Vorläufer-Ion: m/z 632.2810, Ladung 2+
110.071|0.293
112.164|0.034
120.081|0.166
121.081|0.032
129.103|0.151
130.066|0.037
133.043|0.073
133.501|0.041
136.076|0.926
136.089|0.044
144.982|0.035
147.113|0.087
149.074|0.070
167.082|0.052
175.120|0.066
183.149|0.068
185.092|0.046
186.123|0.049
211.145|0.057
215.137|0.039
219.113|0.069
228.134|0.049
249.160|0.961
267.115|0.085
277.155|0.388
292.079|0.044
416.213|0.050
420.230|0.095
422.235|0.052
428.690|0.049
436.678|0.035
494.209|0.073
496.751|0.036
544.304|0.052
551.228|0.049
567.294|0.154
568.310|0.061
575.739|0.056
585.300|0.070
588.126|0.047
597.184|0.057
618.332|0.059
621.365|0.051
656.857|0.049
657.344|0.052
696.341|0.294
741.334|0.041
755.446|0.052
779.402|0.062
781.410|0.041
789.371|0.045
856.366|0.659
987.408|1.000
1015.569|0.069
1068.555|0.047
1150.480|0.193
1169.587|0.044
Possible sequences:
#1 LYMC[Carbamidomethyl]EFC[Carbamidomethyl]LK [very high]
Modified residues: carbamidomethylation on C4 and carbamidomethylation on C7; Monoisotopic mass: 1262.5498 Da; Matched intensity: 71%; Bond coverage: 7 of 8; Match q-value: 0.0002; Protein: Histone acetyltransferase KAT7 (KAT7, O95251); Location: 365-373; Organism: Homo sapiens; Precursor neutral mass: 1262.547 Da; Stretches of unproven order: C7-L8
Annotation:
y7	987.41
a2	249.16
Y immonium	136.08
y6	856.37
b2	277.16
y5	696.34
y8	1150.48
F immonium	120.08
y4	567.29
y1-H2O	129.10
y3	420.23
y1	147.11
C(cam) immonium	133.04
y7++	494.21
int(C[Carbamidomethyl]EFC[Carbamidomethyl])	597.18
y8++	575.74
y6++	428.69
int(MC[Carbamidomethyl])	292.08

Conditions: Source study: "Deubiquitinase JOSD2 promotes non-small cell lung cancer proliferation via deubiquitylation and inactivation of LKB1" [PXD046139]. The sample was taken from Homo sapiens. Sample conditions: material: cell lysate affinity pull-down. Proteins were proteolysed with trypsin. Mass spectrometer: Q Exactive Plus. Fragmentation method: HCD.